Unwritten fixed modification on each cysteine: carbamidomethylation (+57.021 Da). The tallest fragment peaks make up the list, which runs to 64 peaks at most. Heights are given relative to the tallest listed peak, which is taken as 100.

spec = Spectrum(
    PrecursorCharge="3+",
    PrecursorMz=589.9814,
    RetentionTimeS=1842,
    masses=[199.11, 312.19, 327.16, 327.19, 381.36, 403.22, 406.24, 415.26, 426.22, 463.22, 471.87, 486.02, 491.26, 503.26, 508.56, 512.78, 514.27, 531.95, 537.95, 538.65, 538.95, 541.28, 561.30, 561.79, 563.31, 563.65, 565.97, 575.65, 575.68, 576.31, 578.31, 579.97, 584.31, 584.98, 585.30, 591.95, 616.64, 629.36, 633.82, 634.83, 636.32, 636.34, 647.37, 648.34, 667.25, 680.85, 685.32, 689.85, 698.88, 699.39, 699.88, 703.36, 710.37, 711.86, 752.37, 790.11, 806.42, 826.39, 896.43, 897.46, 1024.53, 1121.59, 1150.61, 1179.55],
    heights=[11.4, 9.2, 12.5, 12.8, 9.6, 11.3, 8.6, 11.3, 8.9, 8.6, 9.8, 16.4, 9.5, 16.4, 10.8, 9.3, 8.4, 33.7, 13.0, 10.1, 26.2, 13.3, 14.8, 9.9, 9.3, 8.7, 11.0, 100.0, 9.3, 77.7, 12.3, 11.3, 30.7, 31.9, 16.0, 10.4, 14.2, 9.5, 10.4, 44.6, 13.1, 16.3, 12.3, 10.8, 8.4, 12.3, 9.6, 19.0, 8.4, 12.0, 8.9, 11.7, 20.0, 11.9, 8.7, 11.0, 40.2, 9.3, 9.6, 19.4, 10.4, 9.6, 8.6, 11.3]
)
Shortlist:
* [+43.0058]-LSQKFPKADFTDVTK [likely, 80%]
Observed mass: 1766.922 Da
Identified fragments: 463.22 (int(FTDV)), 491.26 (int(SQKF)), 512.78 (y9++), 537.95 (y14+++), 561.30 (y10++), 563.31 (y5), 584.31 (parent-NH3+++), 634.83 (y11++), 698.88 (y12++), 710.37 (y6), 752.37 (b13-NH3++), 806.42 (y14++), 896.43 (y8), 1024.53 (y9), 1121.59 (y10)

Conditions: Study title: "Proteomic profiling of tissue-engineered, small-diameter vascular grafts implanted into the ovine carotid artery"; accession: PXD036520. The analysed material came from Ovis aries. The sample was digested using trypsin. Instrument | timsTOF Pro.